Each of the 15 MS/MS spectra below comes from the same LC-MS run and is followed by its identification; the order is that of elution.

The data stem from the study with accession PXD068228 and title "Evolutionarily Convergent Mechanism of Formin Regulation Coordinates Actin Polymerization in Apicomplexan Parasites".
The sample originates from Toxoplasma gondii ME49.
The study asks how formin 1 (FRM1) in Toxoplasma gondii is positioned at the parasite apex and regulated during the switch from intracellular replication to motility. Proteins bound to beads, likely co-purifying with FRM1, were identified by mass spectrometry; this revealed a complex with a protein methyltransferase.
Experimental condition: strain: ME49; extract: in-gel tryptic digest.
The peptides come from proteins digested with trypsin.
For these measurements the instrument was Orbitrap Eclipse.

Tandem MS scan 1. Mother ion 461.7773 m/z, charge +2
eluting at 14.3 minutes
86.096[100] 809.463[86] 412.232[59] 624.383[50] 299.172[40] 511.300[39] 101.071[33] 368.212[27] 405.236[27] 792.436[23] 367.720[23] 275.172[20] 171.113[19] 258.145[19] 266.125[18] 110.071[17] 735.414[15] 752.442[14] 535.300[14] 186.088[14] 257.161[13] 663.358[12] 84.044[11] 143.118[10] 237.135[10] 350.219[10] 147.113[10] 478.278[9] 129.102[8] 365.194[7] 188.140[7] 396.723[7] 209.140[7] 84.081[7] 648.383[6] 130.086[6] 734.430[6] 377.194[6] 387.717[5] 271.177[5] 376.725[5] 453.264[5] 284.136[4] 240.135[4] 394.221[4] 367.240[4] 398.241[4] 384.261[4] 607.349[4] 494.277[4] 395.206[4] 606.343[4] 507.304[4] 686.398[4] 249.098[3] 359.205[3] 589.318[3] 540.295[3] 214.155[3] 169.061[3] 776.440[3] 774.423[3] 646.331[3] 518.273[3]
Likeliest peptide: LGQLVHQK
Probability: 0.99
Intensity explained: 85%; Taxon: Toxoplasma gondii
Fragment matches: 84.044 (imm(Q-NH3)), 84.081 (imm(K-NH3)), 86.096 (imm(L/I)), 101.071 (imm(Q)), 110.071 (imm(H)), 129.102 (y1-H2O), 130.086 (y1-NH3), 143.118 (a2), 147.113 (y1), 171.113 (b2), 186.088 (int(GQ)), 209.140 (int(VH-CO)), 237.135 (int(VH)), 257.161 (y2-H2O), 258.145 (y2-NH3), 266.125 (int(HQ)), 271.177 (a3), 275.172 (y2), 299.172 (b3), 350.219 (int(LVH)), 365.194 (int(VHQ)), 368.212 (y6-NH3(2+)), 376.725 (y6(2+)), 394.221 (y3-H2O), 395.206 (y3-NH3), 396.723 (y7-NH3(2+)), 398.241 (int(GQLV)), 405.236 (y7(2+)), 412.232 (y3), 453.264 (precursor-NH3(2+)), 478.278 (int(QLVH)), 494.277 (y4-NH3), 511.300 (y4), 624.383 (y5), 648.383 (b6), 735.414 (y6-NH3), 752.442 (y6), 776.440 (b7), 792.436 (y7-NH3), 809.463 (y7)

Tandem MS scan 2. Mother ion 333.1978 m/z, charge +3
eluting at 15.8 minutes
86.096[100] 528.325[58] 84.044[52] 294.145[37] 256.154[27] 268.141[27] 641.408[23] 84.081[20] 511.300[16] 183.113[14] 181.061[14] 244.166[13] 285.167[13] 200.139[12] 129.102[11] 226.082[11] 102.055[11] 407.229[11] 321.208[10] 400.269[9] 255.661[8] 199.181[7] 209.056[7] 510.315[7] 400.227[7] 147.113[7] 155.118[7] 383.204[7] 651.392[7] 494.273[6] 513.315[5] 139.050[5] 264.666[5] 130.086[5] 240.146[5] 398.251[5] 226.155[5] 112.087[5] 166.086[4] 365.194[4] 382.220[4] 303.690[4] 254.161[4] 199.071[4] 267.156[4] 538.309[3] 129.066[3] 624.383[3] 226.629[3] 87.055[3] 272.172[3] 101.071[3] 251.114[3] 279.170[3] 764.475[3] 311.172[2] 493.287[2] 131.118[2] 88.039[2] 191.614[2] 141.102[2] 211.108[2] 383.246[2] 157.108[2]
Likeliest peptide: ENIIQRPK
Probability: 0.99
Intensity explained: 64%; Taxon: Toxoplasma gondii
Fragment matches: 84.044 (imm(E-H2O)), 84.081 (imm(K-NH3)), 86.096 (imm(L/I)), 87.055 (imm(N)), 101.071 (imm(Q)), 102.055 (a1), 112.087 (imm(R-NH3)), 129.102 (y1-H2O), 130.086 (y1-NH3), 147.113 (y1), 226.082 (b2-H2O), 226.155 (y2-H2O), 244.166 (y2), 254.161 (int(RP)), 256.154 (y4-NH3(2+)), 264.666 (y4(2+)), 285.167 (int(QR)), 321.208 (y5(2+)), 382.220 (int(QRP)), 398.251 (int(IQR)), 400.269 (y3), 510.315 (y4-H2O), 511.300 (y4-NH3), 528.325 (y4), 624.383 (y5-NH3), 641.408 (y5)

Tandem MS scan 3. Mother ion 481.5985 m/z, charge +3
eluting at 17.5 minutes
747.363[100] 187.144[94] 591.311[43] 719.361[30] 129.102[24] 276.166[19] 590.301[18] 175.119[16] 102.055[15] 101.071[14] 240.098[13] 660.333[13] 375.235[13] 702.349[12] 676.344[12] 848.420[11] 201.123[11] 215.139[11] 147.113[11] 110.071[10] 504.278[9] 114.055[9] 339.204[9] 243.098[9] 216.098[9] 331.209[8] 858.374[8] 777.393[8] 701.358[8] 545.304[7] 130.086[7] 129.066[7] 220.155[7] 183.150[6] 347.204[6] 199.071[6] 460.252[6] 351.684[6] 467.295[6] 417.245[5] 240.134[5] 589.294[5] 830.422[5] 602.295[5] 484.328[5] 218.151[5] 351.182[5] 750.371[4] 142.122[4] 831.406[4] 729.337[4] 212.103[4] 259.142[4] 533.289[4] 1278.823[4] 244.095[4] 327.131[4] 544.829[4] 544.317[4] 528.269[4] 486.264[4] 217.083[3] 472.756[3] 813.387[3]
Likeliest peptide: KQPIQATMQAQAK
Probability: 0.90
Intensity explained: 17%; Taxon: Toxoplasma gondii
Fragment matches: 101.071 (imm(Q)), 129.102 (y1-H2O), 130.086 (y1-NH3), 147.113 (y1), 201.123 (y2-NH3), 218.151 (y2), 240.134 (b2-NH3), 417.245 (y4), 467.295 (b4), 545.304 (y5), 676.344 (y6), 777.393 (y7), 830.422 (y8-H2O), 831.406 (y8-NH3)
Likely interfering peptide: TISAEEGVR, 2+, precursor 481.25. Ions: 175.119 (y1), 215.139 (b2), 331.209 (y3), 460.252 (y4), 589.294 (y5), 660.333 (y6), 747.363 (y7)

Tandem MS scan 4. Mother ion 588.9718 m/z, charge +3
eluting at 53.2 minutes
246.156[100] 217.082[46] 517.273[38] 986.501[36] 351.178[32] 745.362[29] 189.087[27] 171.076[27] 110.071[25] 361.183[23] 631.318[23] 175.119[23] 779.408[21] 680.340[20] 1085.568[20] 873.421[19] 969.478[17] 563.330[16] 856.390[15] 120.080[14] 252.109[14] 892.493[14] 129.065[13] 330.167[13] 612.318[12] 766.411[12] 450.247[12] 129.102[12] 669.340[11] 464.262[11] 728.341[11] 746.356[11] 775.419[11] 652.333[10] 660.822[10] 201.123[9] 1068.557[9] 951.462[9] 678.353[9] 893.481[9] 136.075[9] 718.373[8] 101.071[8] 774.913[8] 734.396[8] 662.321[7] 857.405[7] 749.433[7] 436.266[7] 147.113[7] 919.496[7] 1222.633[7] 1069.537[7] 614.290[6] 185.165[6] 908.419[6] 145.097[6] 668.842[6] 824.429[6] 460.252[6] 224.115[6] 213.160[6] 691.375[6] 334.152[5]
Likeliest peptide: TDIVNHVLQNNGVDAR
Probability: 0.99
Intensity explained: 73%; Taxon: Toxoplasma gondii
Fragment matches: 101.071 (imm(Q)), 110.071 (imm(H)), 175.119 (y1), 185.165 (int(IV-CO)), 189.087 (a2), 213.160 (int(IV)), 217.082 (b2), 224.115 (int(NH-CO)), 246.156 (y2), 252.109 (int(NH)), 330.167 (b3), 351.178 (int(VNH)), 361.183 (y3), 450.247 (int(VNHV)), 460.252 (y4), 464.262 (int(IVNH)), 517.273 (y5), 614.290 (y6-NH3), 631.318 (y6), 662.321 (b6-H2O), 668.842 (y12(2+)), 680.340 (b6), 718.373 (y13(2+)), 728.341 (y7-NH3), 745.362 (y7), 766.411 (y14-NH3(2+)), 774.913 (y14(2+)), 775.419 (y14(2+) isotope), 779.408 (b7), 856.390 (y8-NH3), 873.421 (y8), 892.493 (b8), 969.478 (y9-NH3), 986.501 (y9), 1068.557 (y10-NH3), 1085.568 (y10), 1222.633 (y11)

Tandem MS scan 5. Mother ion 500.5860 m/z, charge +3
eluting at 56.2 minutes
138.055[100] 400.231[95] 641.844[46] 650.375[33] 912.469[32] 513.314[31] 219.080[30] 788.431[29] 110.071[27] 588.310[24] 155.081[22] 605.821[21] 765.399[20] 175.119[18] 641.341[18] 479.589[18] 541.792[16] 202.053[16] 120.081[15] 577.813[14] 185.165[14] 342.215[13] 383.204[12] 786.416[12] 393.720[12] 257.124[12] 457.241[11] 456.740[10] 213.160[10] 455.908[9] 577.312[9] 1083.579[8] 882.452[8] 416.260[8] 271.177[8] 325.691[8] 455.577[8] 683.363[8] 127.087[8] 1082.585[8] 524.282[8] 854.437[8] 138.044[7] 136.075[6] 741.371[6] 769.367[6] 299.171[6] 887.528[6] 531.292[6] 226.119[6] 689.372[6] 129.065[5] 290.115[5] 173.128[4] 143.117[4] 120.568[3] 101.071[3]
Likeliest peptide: AM(ox)AGAGLFDHLPQR
Probability: 0.99
Intensity explained: 53%; Taxon: Toxoplasma gondii
Fragment matches: 101.071 (imm(Q)), 110.071 (imm(H)), 120.081 (imm(F)), 129.065 (int(AG)), 155.081 (b2-CH4SO), 175.119 (y1), 219.080 (b2), 226.119 (b3-CH4SO), 257.124 (int(AGAG)), 290.115 (b3), 299.171 (int(GAGL)), 325.691 (y5(2+)), 383.204 (y6(2+)), 400.231 (y3), 456.740 (y7(2+)), 457.241 (y7(2+) isotope), 513.314 (y4), 524.282 (b7-CH4SO), 541.792 (y9(2+)), 577.312 (y10(2+)), 605.821 (y11(2+)), 641.341 (y12(2+)), 650.375 (y5), 765.399 (y6), 912.469 (y7), 1082.585 (y9)

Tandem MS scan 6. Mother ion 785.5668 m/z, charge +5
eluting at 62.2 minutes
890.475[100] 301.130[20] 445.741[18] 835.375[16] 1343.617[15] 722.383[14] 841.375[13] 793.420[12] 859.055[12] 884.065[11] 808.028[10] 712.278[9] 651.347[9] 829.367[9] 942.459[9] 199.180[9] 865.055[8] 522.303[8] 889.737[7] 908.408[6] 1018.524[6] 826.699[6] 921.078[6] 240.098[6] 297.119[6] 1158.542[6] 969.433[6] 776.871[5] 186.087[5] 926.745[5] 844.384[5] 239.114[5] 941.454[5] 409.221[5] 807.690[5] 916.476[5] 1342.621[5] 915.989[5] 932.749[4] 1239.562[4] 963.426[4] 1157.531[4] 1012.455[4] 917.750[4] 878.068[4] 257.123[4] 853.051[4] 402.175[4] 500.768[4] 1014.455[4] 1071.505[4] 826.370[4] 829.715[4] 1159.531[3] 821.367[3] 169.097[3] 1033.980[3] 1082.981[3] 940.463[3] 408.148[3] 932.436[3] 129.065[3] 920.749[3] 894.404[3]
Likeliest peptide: YHTM(ox)YPPTGLATHEAEPDHAANTAGQQQPAAELFSR
Probability: 0.99
Intensity explained: 61%; Taxon: Toxoplasma gondii
Fragment matches: 129.065 (int(AG)), 169.097 (int(PA)), 186.087 (int(AN)), 239.114 (int(HT)), 257.123 (int(QQ)), 301.130 (b2), 402.175 (b3), 409.221 (y3), 445.741 (y8(2+)), 500.768 (y9-H2O(2+)), 522.303 (y4), 651.347 (y5), 712.278 (b5), 722.383 (y6), 793.420 (y7), 807.690 (b22(3+)), 808.028 (b22(3+) isotope), 841.375 (b23(3+)), 865.055 (b24(3+)), 884.065 (b25(3+)), 890.475 (y8), 908.408 (b16(2+)), 926.745 (b26(3+)), 940.463 (y18-NH3(2+)), 969.433 (b27(3+)), 1014.455 (b18(2+)), 1018.524 (y9), 1071.505 (y31(3+)), 1082.981 (b19(2+)), 1159.531 (b10-H2O)

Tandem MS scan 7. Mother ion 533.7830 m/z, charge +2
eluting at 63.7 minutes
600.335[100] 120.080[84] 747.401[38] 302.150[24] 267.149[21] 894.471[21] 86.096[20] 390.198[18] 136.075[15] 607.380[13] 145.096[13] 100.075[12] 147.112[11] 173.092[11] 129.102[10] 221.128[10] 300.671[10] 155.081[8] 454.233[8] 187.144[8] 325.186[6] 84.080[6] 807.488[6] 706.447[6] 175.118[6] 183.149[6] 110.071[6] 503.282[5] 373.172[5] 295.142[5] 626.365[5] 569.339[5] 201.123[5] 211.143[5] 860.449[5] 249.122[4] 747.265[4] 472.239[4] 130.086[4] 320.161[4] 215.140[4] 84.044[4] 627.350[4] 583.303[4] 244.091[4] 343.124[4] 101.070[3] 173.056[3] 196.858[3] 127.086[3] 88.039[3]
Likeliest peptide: ATFFPLNEK
Probability: 0.99
Intensity explained: 77%; Taxon: Toxoplasma gondii
Fragment matches: 84.044 (imm(E-H2O)), 84.080 (imm(K-NH3)), 86.096 (imm(L/I)), 120.080 (imm(F)), 129.102 (y1-H2O), 130.086 (y1-NH3), 145.096 (a2), 147.112 (y1), 155.081 (b2-H2O), 173.092 (b2), 183.149 (int(PL-CO)), 211.143 (int(PL)), 221.128 (int(TF-CO)), 244.091 (int(NE)), 249.122 (int(TF)), 267.149 (int(FF-CO)), 295.142 (int(FF)), 300.671 (y5(2+)), 302.150 (b3-H2O), 320.161 (b3), 325.186 (int(PLN)), 373.172 (y3-NH3), 390.198 (y3), 503.282 (y4), 583.303 (y5-NH3), 600.335 (y5), 747.401 (y6), 894.471 (y7)

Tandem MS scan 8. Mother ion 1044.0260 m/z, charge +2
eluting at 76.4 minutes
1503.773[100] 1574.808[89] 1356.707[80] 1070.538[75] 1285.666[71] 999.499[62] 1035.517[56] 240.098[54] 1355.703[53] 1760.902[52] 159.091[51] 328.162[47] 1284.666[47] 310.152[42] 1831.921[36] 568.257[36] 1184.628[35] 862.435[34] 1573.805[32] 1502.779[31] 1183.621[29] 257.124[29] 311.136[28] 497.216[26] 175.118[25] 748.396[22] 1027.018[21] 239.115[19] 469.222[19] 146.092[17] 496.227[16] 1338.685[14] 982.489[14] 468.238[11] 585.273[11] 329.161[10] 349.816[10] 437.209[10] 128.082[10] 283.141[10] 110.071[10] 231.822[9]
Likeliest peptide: QQAWAFATLAHNSLNSATR
Probability: 0.99
Intensity explained: 72%; Taxon: Toxoplasma gondii
Fragment matches: 110.071 (imm(H)), 159.091 (imm(W)), 175.118 (y1), 239.115 (b2-H2O), 240.098 (b2-NH3), 257.124 (b2), 310.152 (b3-H2O), 311.136 (b3-NH3), 328.162 (b3), 329.161 (int(AWA)), 496.227 (b4-H2O), 497.216 (b4-NH3), 568.257 (b5-NH3), 585.273 (b5), 748.396 (y7), 862.435 (y8), 999.499 (y9), 1035.517 (precursor-NH3(2+)), 1070.538 (y10), 1183.621 (y11), 1184.628 (y11 isotope), 1284.666 (y12), 1285.666 (y12 isotope), 1338.685 (y13-NH3), 1355.703 (y13), 1356.707 (y13 isotope), 1502.779 (y14), 1573.805 (y15)

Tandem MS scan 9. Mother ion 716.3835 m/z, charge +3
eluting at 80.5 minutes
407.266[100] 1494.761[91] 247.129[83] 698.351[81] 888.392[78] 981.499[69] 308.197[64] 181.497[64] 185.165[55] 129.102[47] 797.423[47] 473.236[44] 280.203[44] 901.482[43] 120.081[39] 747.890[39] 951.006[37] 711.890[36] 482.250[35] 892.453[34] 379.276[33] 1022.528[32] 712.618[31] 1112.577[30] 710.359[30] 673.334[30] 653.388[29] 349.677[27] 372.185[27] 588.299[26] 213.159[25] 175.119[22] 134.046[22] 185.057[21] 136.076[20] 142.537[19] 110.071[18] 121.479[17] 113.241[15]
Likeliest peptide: AGDKTPQPSVLQSANPPIVID
Probability: 0.90
Intensity explained: 54%; Taxon: Toxoplasma gondii
Fragment matches: 134.046 (y1), 185.165 (int(VL-CO)), 213.159 (int(VL)), 247.129 (y2), 308.197 (int(PPI)), 349.677 (b7(2+)), 372.185 (b4), 407.266 (int(PPIV)), 473.236 (b5), 482.250 (b10-H2O(2+)), 653.388 (y6), 698.351 (b7), 747.890 (b15(2+)), 901.482 (b18(2+)), 951.006 (b19(2+)), 981.499 (b10), 1494.761 (b15)

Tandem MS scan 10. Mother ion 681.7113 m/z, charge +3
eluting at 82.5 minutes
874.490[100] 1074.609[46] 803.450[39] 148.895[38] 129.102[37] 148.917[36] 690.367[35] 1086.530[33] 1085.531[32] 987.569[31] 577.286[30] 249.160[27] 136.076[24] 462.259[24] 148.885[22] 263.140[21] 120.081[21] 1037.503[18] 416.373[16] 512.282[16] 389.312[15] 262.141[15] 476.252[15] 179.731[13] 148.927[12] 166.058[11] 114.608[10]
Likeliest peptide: KQDKPIMQSIALLDSLDK
Probability: 0.90
Intensity explained: 53%; Taxon: Toxoplasma gondii
Fragment matches: 120.081 (b2-H2O(2+)), 129.102 (y1-H2O), 262.141 (y2), 462.259 (y4), 476.252 (b8-H2O(2+)), 577.286 (y5), 690.367 (y6), 803.450 (y7), 874.490 (y8), 987.569 (y9), 1074.609 (y10)

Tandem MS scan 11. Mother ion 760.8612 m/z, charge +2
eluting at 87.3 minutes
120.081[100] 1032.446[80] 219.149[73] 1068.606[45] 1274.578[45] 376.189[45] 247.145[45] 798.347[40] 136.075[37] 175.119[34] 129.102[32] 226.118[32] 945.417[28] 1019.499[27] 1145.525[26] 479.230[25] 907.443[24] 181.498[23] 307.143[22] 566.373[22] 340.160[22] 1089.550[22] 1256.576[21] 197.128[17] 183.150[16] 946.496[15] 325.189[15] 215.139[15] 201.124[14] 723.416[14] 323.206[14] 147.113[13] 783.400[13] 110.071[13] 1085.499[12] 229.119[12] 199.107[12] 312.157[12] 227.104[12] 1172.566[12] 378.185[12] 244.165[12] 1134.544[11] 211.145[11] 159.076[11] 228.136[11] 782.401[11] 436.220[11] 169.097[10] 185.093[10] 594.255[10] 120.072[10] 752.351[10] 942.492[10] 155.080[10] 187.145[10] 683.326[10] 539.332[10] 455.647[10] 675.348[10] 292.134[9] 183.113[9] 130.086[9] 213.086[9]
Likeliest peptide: FVEISFGFDTAC(cam)K
Probability: 0.99
Intensity explained: 50%; Taxon: Toxoplasma gondii
Fragment matches: 120.081 (imm(F)), 129.102 (y1-H2O), 130.086 (y1-NH3), 147.113 (y1), 183.113 (int(IS-H2O)), 201.124 (int(IS)), 219.149 (a2), 229.119 (int(VE)), 247.145 (b2), 307.143 (y2), 376.189 (b3), 378.185 (y3), 479.230 (y4), 594.255 (y5), 752.351 (precursor-NH3(2+)), 798.347 (y7), 945.417 (y8), 1032.446 (y9), 1145.525 (y10), 1256.576 (y11-H2O), 1274.578 (y11)

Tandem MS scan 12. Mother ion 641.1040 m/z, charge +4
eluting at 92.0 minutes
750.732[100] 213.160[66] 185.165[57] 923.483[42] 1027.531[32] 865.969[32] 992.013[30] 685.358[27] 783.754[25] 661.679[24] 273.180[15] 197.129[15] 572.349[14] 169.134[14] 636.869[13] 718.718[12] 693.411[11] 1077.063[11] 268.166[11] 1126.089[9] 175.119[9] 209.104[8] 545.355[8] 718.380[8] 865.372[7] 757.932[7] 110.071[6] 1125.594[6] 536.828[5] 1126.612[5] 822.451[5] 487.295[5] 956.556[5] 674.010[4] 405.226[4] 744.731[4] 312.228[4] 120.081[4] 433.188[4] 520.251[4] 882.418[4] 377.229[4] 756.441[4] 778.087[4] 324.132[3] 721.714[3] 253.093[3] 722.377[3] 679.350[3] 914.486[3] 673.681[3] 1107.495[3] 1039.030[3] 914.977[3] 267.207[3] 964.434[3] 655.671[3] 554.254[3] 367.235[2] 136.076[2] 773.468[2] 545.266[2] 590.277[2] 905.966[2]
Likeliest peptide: VLVPVAHDSEEIEAVSIIDTLRR
Probability: 0.99
Intensity explained: 90%; Taxon: Toxoplasma gondii
Fragment matches: 110.071 (imm(H)), 169.134 (int(VP-CO)), 175.119 (y1), 185.165 (a2), 197.129 (int(VP)), 209.104 (int(AH)), 213.160 (b2), 253.093 (int(HD)), 268.166 (int(PVA)), 273.180 (y4(2+)), 312.228 (b3), 324.132 (int(AHD)), 367.235 (int(VPVA)), 405.226 (int(PVAH)), 487.295 (y8(2+)), 520.251 (int(PVAHD)), 536.828 (y9(2+)), 545.355 (y4), 572.349 (y10(2+)), 636.869 (y11(2+)), 661.679 (y17(3+)), 685.358 (y18(3+)), 693.411 (y12(2+)), 718.380 (y19(3+)), 718.718 (y19(3+) isotope), 750.732 (y20(3+)), 756.441 (y6-NH3), 757.932 (y13(2+)), 773.468 (y6), 783.754 (y21(3+)), 822.451 (y14(2+)), 865.969 (y15(2+)), 914.486 (y16-H2O(2+)), 914.977 (y16-NH3(2+)), 923.483 (y16(2+)), 956.556 (y8-NH3), 992.013 (y17(2+)), 1027.531 (y18(2+)), 1077.063 (y19(2+)), 1125.594 (y20(2+)), 1126.089 (y20(2+) isotope)

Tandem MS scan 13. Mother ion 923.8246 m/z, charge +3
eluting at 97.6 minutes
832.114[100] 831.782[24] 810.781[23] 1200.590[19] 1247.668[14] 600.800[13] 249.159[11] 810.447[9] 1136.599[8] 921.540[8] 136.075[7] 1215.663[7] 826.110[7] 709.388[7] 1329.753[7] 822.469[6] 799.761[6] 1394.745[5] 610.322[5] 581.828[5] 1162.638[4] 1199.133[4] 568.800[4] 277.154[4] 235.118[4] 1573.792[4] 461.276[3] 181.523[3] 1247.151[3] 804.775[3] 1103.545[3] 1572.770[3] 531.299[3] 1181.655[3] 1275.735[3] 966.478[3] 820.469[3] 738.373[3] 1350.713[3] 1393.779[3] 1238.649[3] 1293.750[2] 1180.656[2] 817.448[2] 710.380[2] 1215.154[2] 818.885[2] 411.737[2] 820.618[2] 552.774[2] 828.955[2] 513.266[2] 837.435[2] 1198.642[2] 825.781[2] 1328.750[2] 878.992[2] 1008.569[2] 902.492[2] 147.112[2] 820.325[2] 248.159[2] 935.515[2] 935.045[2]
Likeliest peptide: YLPPSTQVVLVSATLPHEVLEM(ox)TTK
Probability: 0.90
Intensity explained: 31%; Taxon: Toxoplasma gondii
Fragment matches: 136.075 (imm(Y)), 147.112 (y1), 248.159 (y2), 249.159 (a2), 277.154 (b2), 513.266 (int(PSTQV)), 568.800 (y10-CH4SO(2+)), 600.800 (y10(2+)), 610.322 (int(PPSTQV)), 738.373 (y6), 831.782 (y23(3+)), 837.435 (y7), 902.492 (b17(2+)), 966.478 (y8), 1103.545 (y9), 1180.656 (b11-NH3), 1181.655 (b11-NH3 isotope), 1198.642 (y22(2+)), 1200.590 (y10), 1238.649 (y23-NH3(2+)), 1247.151 (y23(2+)), 1350.713 (y12-CH4SO), 1572.770 (y14)

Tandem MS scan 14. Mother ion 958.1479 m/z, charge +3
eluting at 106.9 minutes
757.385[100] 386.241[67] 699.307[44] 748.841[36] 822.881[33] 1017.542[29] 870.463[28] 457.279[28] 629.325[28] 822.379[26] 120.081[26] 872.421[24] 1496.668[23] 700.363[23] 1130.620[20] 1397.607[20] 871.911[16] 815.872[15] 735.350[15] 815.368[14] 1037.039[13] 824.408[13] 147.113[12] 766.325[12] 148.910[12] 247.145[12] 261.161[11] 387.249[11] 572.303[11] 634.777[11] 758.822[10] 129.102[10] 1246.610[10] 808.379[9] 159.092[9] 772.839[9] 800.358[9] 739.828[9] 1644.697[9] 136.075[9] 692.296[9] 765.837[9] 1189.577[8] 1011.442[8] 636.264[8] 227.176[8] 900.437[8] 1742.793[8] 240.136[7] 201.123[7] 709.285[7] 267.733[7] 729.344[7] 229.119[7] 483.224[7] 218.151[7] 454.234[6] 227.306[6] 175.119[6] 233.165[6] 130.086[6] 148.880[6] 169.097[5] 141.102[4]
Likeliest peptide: LLC(cam)NSHVGEEEEVFVLFLGAGDAPAAK
Probability: 0.99
Intensity explained: 73%; Taxon: Toxoplasma gondii
Fragment matches: 120.081 (imm(F)), 129.102 (y1-H2O), 130.086 (y1-NH3), 141.102 (int(AP-CO)), 147.113 (y1), 169.097 (int(AP)), 201.123 (y2-NH3), 218.151 (y2), 227.176 (b2), 229.119 (int(EV)), 233.165 (int(LF-CO)), 240.136 (int(APA)), 247.145 (int(VF)), 261.161 (int(LF)), 386.241 (y4), 457.279 (y5), 572.303 (y6), 629.325 (y7), 634.777 (b11(2+)), 699.307 (b12(2+)), 700.363 (y8), 739.828 (b13-H2O(2+)), 748.841 (b13(2+)), 757.385 (y9), 822.379 (b14(2+)), 822.881 (b14(2+) isotope), 824.408 (b7), 870.463 (y10), 871.911 (b15(2+)), 872.421 (b15(2+) isotope), 1017.542 (y11), 1130.620 (y12), 1397.607 (b12), 1496.668 (b13), 1742.793 (b15)

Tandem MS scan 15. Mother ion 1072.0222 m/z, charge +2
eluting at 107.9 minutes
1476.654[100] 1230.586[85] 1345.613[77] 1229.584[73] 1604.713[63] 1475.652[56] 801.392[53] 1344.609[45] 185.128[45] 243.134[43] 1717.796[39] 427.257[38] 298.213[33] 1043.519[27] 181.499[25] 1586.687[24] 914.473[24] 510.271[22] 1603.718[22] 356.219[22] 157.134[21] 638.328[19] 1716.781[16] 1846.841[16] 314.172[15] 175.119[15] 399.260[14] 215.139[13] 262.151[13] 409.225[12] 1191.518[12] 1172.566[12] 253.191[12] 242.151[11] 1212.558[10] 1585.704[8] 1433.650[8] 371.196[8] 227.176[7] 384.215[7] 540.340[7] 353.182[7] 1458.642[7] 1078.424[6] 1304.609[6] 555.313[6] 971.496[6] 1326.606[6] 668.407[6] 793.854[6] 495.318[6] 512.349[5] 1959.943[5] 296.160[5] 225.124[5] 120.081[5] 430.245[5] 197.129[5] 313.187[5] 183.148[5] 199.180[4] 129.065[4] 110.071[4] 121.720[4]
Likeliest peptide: ALLELQMDGEEIYQTFSR
Probability: 0.99
Intensity explained: 77%; Taxon: Toxoplasma gondii
Fragment matches: 120.081 (imm(F)), 157.134 (a2), 175.119 (y1), 185.128 (b2), 199.180 (int(LL-CO)), 215.139 (int(LE-CO)), 225.124 (int(LE-H2O)), 227.176 (int(LL)), 242.151 (int(LQ)), 243.134 (int(LE)), 262.151 (y2), 298.213 (b3), 353.182 (int(ELQ-H2O)), 356.219 (int(LLE)), 371.196 (int(ELQ)), 399.260 (a4), 409.225 (y3), 427.257 (b4), 510.271 (y4), 512.349 (a5), 540.340 (b5), 638.328 (y5), 668.407 (b6), 793.854 (y13-NH3(2+)), 801.392 (y6), 914.473 (b8), 971.496 (b9), 1043.519 (y8), 1172.566 (y9), 1212.558 (b11-NH3), 1229.584 (b11), 1230.586 (b11 isotope), 1326.606 (y11-H2O), 1344.609 (y11), 1458.642 (y12-NH3), 1475.652 (y12), 1476.654 (y12 isotope), 1585.704 (y13-H2O), 1586.687 (y13-NH3), 1603.718 (y13), 1716.781 (y14), 1717.796 (b15-NH3)